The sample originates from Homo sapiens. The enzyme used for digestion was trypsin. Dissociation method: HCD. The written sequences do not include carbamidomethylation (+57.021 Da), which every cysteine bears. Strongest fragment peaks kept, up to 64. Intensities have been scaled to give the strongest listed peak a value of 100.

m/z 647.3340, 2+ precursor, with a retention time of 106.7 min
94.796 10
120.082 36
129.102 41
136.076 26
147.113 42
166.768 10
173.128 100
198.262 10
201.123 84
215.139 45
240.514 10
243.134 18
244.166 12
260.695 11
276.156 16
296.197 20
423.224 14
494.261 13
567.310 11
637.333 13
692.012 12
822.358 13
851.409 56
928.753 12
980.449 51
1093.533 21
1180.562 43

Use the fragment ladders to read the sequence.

Converting the precursor at m/z 647.3340 (2+) to neutral mass gives 1292.653 Da.

Reading the y ions from the C-terminus, with water plus a proton (19.018) as the start:
y1 147.113: +128.095 = K
y2 276.156: +129.043 = E
y3 423.224: +147.068 = F
y4 494.261: +71.037 = A
y 851.409: +357.148 = a gap, left open
y 980.449: +129.040 = E
y 1093.533: +113.084 = L/I
y 1180.562: +87.029 = S
Delta (MH+ - last y): 113.10 = L/I

Putting the steps together: LSLE[gap 357.148]AFEK. This is not a full sequence. Any L could be I.

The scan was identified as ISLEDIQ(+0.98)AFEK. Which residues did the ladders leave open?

357.148 = DIQ(+0.98) (calculated 357.154)
Peptide mass: 1292.650 Da (calculated).

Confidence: 0.99
Marked peaks:
147.113,y1
276.156,y2
423.224,y3
494.261,y4
851.409,y7
980.449,y8
1093.533,y9
1180.562,y10
201.123,b2
129.102,y1-18
296.197,b3-18
173.128,a2
215.139,internal-LE-28
243.134,internal-LE
120.082,imm F